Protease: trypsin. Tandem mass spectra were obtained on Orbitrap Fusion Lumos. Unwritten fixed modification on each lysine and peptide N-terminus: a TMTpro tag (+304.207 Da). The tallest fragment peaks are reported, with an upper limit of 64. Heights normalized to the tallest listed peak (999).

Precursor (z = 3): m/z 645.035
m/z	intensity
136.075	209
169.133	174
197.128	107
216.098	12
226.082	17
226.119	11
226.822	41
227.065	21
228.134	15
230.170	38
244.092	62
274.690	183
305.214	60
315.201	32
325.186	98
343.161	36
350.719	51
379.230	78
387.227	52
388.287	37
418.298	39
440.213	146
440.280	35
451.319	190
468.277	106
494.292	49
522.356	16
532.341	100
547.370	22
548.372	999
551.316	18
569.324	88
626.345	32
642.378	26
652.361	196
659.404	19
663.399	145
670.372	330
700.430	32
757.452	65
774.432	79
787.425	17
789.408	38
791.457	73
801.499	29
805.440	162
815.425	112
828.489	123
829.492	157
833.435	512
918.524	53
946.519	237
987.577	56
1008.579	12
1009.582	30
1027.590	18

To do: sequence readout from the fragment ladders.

Precursor m/z = 645.035, charge = 3+, neutral mass = 1932.083 Da.

y series, read from the C-terminus, beginning at water plus a proton (19.018):
y1 451.319: +432.301 = K(+304.21)
y2 548.372: +97.053 = P
y3 663.399: +115.027 = D
y4 791.457: +128.058 = Q
y6 987.577: +196.120 = a gap, perhaps P + V
Last y -> MH+ (whole peptide): 945.51 = unidentified residues

With a proton (1.007) as the starting point, the b ladder from the N-terminus reads:
b1 468.277: +467.270 = Y with the terminal +304.21
b2 569.324: +101.047 = T
b3 670.372: +101.048 = T
b4 833.435: +163.063 = Y
b5 946.519: +113.084 = L/I

Sequence with mass gaps: YTTYL(196.120 Da)QDPK. Read L as L or I.

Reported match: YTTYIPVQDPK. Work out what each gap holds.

Gap 196.120 -> PV (196.121)
Peptide mass: 1932.085 Da (calculated).

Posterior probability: 0.99
Explained peaks:
ion	m/z
Imm-Y	136.08
int. PV-CO	169.13
int. PV	197.13
int. QD-CO	216.10
int. VQ	228.13
int. QD	244.09
y2²⁺	274.69
tag ion	305.21
int. PVQ	325.19
int. VQD	343.16
y4-H2O²⁺	387.23
int. PVQD	440.21
a1	440.28
y1	451.32
b1	468.28
y6²⁺	494.29
y2	548.37
b2-H2O	551.32
b2	569.32
a3	642.38
b3-H2O	652.36
y3	663.40
b3	670.37
y4-NH3	774.43
y4	791.46
a4	805.44
b4-H2O	815.43
b4	833.44
a5	918.52
b5	946.52
y6	987.58